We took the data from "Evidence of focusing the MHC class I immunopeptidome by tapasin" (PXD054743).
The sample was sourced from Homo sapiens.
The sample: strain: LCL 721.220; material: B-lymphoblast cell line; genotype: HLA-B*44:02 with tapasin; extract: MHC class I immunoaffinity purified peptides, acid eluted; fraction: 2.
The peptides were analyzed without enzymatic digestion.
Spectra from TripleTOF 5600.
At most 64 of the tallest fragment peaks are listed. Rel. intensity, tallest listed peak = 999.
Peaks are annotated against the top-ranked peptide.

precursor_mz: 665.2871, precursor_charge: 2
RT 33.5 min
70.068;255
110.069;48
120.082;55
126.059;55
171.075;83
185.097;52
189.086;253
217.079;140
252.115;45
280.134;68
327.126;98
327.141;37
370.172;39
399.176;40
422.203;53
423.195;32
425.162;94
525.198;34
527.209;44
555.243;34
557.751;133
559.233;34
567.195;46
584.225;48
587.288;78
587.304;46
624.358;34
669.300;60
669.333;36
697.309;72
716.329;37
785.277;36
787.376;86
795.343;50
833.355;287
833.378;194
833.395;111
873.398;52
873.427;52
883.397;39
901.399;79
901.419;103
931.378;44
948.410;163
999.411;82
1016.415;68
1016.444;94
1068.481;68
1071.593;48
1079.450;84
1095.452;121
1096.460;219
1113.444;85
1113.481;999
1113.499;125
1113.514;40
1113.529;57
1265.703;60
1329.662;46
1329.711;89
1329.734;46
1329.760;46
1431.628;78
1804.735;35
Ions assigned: 70.07 imm P, 110.07 imm H, 120.08 imm F, 189.09 a2, 217.08 b2, 280.13 y2, 399.18 y3-18, 525.20 b5-18, 527.21 internal PDNAE, 587.29 y5, 716.33 y6, 787.38 y7, 883.40 y8-18, 901.42 y8, 999.41 y9-17, 1016.44 y9, 1096.46 y10-17, 1113.50 y10
Proposed sequence: SEPDNAEGIHNF
Confidence: 0.99
PTMs: none
Source protein: Dual E2 ubiquitin-conjugating enzyme/E3 ubiquitin-protein ligase BIRC6 (BIRC6, Q9NR09)
Observed mass: 1328.560 Da
Order not fixed by the main ion series: S1-E2, G8-H10, N11-F12